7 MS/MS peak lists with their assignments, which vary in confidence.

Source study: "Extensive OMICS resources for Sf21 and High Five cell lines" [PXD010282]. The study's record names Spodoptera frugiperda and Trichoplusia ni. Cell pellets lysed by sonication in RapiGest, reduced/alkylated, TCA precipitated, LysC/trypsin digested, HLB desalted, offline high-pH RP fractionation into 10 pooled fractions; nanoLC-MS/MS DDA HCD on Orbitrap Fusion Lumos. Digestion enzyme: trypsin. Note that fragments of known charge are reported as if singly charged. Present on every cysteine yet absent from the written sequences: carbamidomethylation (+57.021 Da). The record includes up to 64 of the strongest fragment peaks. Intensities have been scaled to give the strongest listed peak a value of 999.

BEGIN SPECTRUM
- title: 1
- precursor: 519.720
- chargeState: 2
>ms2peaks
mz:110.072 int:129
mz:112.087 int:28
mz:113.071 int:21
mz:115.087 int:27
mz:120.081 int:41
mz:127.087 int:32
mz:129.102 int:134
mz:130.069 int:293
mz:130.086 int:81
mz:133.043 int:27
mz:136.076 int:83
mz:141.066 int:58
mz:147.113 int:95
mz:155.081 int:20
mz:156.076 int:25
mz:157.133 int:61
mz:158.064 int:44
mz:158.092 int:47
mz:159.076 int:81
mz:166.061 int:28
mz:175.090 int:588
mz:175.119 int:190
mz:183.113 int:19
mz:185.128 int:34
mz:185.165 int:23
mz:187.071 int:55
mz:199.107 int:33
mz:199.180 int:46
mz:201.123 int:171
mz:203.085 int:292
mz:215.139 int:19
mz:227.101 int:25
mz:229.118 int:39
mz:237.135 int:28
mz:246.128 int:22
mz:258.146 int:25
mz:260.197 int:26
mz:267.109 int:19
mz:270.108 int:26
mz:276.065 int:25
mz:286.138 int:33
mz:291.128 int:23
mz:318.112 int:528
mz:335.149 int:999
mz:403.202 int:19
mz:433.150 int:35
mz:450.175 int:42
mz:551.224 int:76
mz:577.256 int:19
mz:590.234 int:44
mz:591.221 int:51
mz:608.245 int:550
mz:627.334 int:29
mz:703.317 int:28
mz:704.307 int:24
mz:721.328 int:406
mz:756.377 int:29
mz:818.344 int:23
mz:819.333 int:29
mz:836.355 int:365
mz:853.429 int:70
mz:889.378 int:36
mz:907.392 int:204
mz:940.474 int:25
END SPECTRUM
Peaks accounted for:
y2	335.149
a2	175.090
y5	608.245
b3	318.112
y6	721.328
y7	836.355
b2	203.085
y8	907.392
y1	175.119
internal DL-28	201.123
internal GT	159.076
y4	551.224
internal GT-18	141.066
internal AD	187.071
y5-17	591.221
y1-17	158.092
y5-18	590.234
y3	450.175
internal DL	229.118
y8-18	889.378
y3-17	433.150
internal DLG	286.138
y7-17	819.333
imm R-17	112.087
y6-18	703.317
imm C(cam)	133.043
internal DC	276.065
y6-17	704.307
y7-18	818.344
y4-18^2+	267.109
Peptide: MADLGTDCR (99%)
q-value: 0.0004 | Measured neutral mass: 1037.425 Da

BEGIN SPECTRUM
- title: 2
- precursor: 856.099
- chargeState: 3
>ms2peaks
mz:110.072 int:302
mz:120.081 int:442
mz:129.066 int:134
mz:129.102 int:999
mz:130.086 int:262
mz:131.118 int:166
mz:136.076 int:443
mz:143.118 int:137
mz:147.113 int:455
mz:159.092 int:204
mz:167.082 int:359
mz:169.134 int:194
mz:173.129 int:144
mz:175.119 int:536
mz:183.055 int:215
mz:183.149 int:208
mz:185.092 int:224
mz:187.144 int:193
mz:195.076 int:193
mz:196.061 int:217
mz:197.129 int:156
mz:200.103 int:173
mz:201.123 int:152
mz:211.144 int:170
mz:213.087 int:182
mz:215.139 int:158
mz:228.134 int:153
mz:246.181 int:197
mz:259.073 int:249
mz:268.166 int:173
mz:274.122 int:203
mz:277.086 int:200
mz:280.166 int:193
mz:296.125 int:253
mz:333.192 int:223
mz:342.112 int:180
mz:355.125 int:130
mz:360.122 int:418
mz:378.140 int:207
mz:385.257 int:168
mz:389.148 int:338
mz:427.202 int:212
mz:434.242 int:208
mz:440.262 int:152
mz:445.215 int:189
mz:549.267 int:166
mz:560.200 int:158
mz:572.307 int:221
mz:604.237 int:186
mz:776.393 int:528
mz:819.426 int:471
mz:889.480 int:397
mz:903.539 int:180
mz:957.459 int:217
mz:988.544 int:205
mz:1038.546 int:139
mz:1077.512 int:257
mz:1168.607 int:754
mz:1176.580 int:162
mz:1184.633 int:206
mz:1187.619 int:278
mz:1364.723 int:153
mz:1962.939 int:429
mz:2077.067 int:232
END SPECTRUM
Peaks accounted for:
y1-18	129.102
y7	776.393
y1	147.113
imm Y	136.076
b3-18	360.122
y8	889.480
y1-17	130.086
b2-18	259.073
y2	333.192
y3	434.242
y9	988.544
imm W	159.092
b2	277.086
b2-64	213.087
y4	549.267
internal GAV	228.134
y19^2+	1038.546
Peptide: EM(+15.99)TIYERPPSGSTIVLGAVDTWK (90%)
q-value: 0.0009 | Measured neutral mass: 2565.275 Da

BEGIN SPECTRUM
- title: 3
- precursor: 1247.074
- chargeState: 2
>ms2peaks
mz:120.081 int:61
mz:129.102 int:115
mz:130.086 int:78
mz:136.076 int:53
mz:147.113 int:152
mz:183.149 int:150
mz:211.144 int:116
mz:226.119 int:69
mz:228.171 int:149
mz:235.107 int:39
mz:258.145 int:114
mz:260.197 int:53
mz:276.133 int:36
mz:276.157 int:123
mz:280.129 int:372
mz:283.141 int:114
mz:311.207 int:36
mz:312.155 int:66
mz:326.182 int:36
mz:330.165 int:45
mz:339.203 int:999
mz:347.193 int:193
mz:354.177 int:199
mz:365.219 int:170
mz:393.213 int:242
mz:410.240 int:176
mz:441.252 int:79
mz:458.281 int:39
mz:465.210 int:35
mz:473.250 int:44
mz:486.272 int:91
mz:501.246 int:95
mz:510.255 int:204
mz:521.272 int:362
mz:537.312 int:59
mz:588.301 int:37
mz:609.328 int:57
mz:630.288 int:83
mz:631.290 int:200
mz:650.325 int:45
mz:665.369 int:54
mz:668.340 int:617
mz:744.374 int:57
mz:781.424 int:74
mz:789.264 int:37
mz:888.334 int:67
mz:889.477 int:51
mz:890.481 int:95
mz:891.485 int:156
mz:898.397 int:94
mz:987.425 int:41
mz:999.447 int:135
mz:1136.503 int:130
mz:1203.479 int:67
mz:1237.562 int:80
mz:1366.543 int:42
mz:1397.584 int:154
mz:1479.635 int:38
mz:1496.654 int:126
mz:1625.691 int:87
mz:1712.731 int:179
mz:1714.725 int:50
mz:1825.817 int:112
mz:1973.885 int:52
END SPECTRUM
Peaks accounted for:
internal PLQ	339.203
b6	668.340
b3	280.129
b5	521.272
b4	393.213
y4	510.255
y3	347.193
y14	1712.731
internal APLQ	410.240
a4	365.219
y11	1397.584
y1	147.113
internal PL-28	183.149
y8	999.447
y9	1136.503
y12	1496.654
y2	276.157
internal PL	211.144
y1-18	129.102
y2-18	258.145
y15	1825.817
y7	898.397
internal PLQF	486.272
y13	1625.691
y10	1237.562
y1-17	130.086
b7	781.424
imm F	120.081
y5	609.328
imm Y	136.076
b6-18	650.325
y3-17	330.165
internal YA	235.107
y12-17	1479.635
internal QF	276.133
Peptide: (-17.03)-QAPLQFLSEVCTHTCEVYAEK (99%)
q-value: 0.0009 | Measured neutral mass: 2492.133 Da

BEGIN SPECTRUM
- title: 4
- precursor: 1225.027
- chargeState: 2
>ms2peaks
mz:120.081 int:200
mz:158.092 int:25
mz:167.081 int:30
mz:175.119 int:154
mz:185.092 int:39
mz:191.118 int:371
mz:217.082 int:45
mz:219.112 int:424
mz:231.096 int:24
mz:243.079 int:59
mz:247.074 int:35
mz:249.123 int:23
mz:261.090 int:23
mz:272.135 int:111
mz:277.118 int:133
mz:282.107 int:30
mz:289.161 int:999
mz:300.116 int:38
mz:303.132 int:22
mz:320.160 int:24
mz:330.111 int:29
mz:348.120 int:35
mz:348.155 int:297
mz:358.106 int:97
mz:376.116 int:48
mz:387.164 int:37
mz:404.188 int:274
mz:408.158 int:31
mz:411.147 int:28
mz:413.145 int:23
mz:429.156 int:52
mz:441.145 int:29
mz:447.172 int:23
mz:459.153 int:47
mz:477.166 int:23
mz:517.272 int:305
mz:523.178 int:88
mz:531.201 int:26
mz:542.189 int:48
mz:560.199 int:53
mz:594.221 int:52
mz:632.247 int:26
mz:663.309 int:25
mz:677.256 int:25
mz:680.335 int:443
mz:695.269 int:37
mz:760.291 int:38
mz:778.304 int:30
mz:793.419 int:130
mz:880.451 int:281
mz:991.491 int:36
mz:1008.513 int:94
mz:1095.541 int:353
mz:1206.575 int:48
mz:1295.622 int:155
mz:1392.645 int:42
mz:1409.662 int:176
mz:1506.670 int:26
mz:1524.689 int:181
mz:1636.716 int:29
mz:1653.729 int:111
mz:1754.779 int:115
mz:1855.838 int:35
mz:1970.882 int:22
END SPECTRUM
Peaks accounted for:
y2	289.161
y5	680.335
b2	219.112
a2	191.118
y9	1095.541
y4	517.272
b3	348.155
y7	880.451
y3	404.188
imm F	120.081
y13	1524.689
y12	1409.662
y11	1295.622
y1	175.119
internal FE	277.118
y6	793.419
y15	1754.779
y2-17	272.135
y14	1653.729
internal EMD-18	358.106
y8	1008.513
internal EM-18	243.079
b5	594.221
internal EMD	376.116
y10-18	1206.575
internal DT	217.082
y12-17	1392.645
b6	695.269
y3-17	387.164
y8-17	991.491
internal MDT	348.120
y16	1855.838
internal MD	247.074
internal FEM	408.158
b7-18	778.304
internal MDT-18	330.111
y14-17	1636.716
y13-18	1506.670
y1-17	158.092
y5-17	663.309
b6-18	677.256
a3	320.160
internal TE	231.096
internal EMDT	477.166
internal EM	261.090
internal FE-28	249.123
internal DTTE	447.172
internal SQS	303.132
Peptide: AFEMDTTEDNAESQSLYLDNR (99%)
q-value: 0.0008 | Measured neutral mass: 2448.039 Da

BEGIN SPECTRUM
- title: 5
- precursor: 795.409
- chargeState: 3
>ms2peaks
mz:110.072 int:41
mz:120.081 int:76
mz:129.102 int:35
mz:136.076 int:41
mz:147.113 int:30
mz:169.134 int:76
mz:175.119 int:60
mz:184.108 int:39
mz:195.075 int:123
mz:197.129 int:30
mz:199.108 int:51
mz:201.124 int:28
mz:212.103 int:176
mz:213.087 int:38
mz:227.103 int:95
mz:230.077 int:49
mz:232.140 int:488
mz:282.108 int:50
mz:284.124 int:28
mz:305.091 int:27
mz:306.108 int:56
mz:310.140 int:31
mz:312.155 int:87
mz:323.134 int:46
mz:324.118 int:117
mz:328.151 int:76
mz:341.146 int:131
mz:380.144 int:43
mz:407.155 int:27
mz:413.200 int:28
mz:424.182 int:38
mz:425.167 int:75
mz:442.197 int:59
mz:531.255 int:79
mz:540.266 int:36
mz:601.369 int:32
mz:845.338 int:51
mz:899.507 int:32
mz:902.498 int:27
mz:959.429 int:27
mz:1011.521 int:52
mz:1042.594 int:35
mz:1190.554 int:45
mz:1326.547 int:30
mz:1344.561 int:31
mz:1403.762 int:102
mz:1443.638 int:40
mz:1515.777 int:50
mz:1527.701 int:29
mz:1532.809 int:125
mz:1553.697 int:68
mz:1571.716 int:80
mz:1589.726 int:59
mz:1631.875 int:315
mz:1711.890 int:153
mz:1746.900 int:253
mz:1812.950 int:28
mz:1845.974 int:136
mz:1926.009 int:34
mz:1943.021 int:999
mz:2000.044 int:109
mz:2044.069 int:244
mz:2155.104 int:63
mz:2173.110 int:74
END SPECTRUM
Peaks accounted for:
y17	1943.021
y2	232.140
y14	1631.875
y15	1746.900
y18	2044.069
b2	212.103
y16	1845.974
b3	341.146
y13	1532.809
b2-17	195.075
b3-17	324.118
y12	1403.762
internal PE	227.103
internal PVD	312.155
y5	531.255
internal PV-28	169.134
internal PET	328.151
b4-17	425.167
y19	2173.110
y19-18	2155.104
y1	175.119
b4	442.197
y9-17	1011.521
internal TP	199.108
y13-17	1515.777
b3-18	323.134
imm Y	136.076
a2	184.108
b4-18	424.182
internal PVDVE	540.266
y17-17	1926.009
y8	899.507
internal PET-18	310.140
internal PV	197.129
Peptide: NPETPVDVEVYIELVRPSDGR (99%)
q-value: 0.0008 | Measured neutral mass: 2383.205 Da

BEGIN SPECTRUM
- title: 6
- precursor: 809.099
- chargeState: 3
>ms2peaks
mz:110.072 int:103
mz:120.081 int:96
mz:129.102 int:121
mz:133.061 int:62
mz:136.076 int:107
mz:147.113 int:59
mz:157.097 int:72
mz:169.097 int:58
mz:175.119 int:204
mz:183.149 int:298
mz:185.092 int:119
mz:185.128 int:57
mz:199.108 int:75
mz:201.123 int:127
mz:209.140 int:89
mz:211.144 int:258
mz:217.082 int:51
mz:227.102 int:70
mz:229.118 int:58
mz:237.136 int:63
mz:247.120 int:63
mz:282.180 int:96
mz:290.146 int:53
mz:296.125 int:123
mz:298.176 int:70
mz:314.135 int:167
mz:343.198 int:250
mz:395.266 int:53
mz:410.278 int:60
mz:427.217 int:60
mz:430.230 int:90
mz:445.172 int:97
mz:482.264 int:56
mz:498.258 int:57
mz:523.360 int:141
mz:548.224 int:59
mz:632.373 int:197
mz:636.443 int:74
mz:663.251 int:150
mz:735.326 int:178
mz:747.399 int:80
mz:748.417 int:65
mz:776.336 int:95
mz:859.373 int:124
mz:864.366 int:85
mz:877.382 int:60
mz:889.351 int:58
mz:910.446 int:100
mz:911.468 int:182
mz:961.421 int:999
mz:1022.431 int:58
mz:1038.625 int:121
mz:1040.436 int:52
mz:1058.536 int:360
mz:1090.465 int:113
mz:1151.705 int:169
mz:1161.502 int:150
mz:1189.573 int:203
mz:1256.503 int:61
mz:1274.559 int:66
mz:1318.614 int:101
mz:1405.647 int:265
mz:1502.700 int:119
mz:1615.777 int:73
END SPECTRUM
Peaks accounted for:
y8	961.421
y1	175.119
y6	735.326
b11	1151.705
internal PES	314.135
y10	1161.502
b2	201.123
internal PES-18	296.125
b10	1038.625
y9	1090.465
b3-18	282.180
y7	864.366
internal LKPA	410.278
b5-18	498.258
y2	290.146
internal PALL	395.266
Peptide: ISVDTLKPALLLAEPESTQEDR (50%); alternatively ISVDTIKPALLLAEPESTQEDR (40%)
The I/L forms fit the peaks equally well.
Measured neutral mass: 2424.275 Da

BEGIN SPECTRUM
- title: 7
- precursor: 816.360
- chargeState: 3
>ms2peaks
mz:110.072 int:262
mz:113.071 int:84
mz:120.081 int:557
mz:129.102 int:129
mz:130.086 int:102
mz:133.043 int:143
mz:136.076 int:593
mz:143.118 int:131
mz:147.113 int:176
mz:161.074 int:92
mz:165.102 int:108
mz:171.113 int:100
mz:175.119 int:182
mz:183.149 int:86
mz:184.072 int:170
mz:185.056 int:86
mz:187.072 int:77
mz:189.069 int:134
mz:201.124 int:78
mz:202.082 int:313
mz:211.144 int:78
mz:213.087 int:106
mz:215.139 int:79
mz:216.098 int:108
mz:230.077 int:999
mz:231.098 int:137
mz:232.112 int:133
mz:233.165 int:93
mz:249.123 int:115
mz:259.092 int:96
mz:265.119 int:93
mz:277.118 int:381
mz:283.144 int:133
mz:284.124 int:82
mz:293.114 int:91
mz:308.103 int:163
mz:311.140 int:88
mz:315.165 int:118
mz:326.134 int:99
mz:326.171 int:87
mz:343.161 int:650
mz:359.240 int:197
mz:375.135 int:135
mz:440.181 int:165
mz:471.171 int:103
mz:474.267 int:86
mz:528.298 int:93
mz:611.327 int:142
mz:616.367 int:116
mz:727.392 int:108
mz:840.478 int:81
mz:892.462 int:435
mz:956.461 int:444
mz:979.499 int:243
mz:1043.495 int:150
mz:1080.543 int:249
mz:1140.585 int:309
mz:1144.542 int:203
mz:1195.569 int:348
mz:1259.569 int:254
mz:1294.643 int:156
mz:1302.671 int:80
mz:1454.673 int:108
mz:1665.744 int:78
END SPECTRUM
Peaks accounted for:
b2	230.077
b3	343.161
imm Y	136.076
imm F	120.081
y8	956.461
y8-64	892.462
internal FE	277.118
y11-64	1195.569
a2	202.082
imm H	110.072
y11	1259.569
y10-64	1080.543
y9-64	979.499
y10	1144.542
y3	359.240
y1	175.119
internal FEY	440.181
y12-64	1294.643
y9	1043.495
imm C(cam)	133.043
y5	611.327
internal CVD	375.135
internal YF-28	283.144
a3	315.165
internal FE-28	249.123
y13-64	1454.673
internal YFC	471.171
b3-17	326.134
internal EY-28	265.119
internal EY	293.114
internal YF	311.140
y4	474.267
y14	1665.744
Peptide: NDIFEYFCVDTSPTM(+15.99)HDLAR (99%)
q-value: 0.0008 | Measured neutral mass: 2446.058 Da